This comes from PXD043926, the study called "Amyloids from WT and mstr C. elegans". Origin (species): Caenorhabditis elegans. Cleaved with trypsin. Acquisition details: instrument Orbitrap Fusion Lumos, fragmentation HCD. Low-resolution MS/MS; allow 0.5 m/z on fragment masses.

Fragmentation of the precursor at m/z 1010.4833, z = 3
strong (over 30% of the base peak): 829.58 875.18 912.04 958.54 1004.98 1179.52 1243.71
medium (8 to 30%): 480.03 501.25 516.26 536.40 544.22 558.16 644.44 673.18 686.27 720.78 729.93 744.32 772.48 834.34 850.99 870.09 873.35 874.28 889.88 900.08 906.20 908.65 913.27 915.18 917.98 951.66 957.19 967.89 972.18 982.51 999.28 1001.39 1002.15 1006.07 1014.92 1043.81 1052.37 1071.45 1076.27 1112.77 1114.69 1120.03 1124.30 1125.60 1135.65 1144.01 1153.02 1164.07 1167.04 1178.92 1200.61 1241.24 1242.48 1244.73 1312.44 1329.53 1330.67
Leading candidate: N[+0.9840]YQHEAEQLQESLEEEIEGKNEILR
Match confidence: more likely than not, 80%
Other contenders: NYQ[+0.9840]HEAEQLQESLEEEIEGKNEILR (less likely, 15%)
Too few site-determining ions to place the modification firmly.
Protein's organism: Caenorhabditis elegans
Measured neutral mass: 3028.428 Da
Identified fragments for the first candidate:
644.44	y5
772.48	y6 +K
829.58	y7 +G
958.54	y8 +E
1071.45	y9 +I
1200.61	y10 +E
1329.53	y11 +E
1179.52	y20++
1243.71	y21++ +E
1312.44	y22++ +H
875.18	y22+++
544.22	b4
673.18	b5 +E
744.32	b6 +A
873.35	b7 +E
1001.39	b8 +Q
501.25	b8++
1114.69	b9 +L
686.27	b11++ +QE
850.99	b14++ +SLE
729.93	b12++ or y12++
874.28	b7 13C
1330.67	y11 13C